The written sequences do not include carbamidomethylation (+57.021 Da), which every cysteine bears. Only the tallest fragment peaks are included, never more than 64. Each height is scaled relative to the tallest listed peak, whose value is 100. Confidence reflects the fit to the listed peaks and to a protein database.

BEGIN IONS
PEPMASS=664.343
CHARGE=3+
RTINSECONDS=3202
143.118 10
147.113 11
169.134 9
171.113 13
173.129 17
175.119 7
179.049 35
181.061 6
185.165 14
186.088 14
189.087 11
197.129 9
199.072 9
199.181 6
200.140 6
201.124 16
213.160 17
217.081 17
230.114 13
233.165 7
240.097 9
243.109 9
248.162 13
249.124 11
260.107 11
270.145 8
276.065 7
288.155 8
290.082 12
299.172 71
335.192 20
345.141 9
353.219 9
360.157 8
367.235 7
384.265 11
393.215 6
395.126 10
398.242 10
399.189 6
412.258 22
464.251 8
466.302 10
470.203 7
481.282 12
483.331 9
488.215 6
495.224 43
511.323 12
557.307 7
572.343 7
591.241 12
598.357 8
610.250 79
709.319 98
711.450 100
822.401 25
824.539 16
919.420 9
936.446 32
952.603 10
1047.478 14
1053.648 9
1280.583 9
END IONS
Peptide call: LGQLVSLSEQNLVDCSTK, probability 0.99
Mods: only the fixed ones | Elemental formula: C83H143N23O31S | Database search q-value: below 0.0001 | Precursor neutral mass: 1990.007 Da | Order taken from the database: L1-G2, S8-Q10
Ions assigned: 143.118 a2, 147.113 y1, 171.113 b2, 173.129 internal SL-CO, 185.165 internal LV-CO, 186.088 internal GQ, 189.087 internal ST, 199.072 internal SE-H2O, 201.124 internal SL, 213.160 internal LV, 217.081 internal SE, 243.109 internal QN, 248.162 y2, 270.145 internal SLS-H2O, 276.065 internal DC, 288.155 internal SLS, 299.172 b3, 335.192 y3, 345.141 internal SEQ, 398.242 internal GQLV, 412.258 b4, 483.331 a5, 488.215 internal LVDC, 495.224 y4, 511.323 b5, 598.357 b6, 610.250 y5, 709.319 y6, 822.401 y7, 919.420 y8-NH3, 936.446 y8, 1047.478 y9-NH3, 1280.583 y11

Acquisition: Protein cleavage by trypsin. Frag. method: HCD.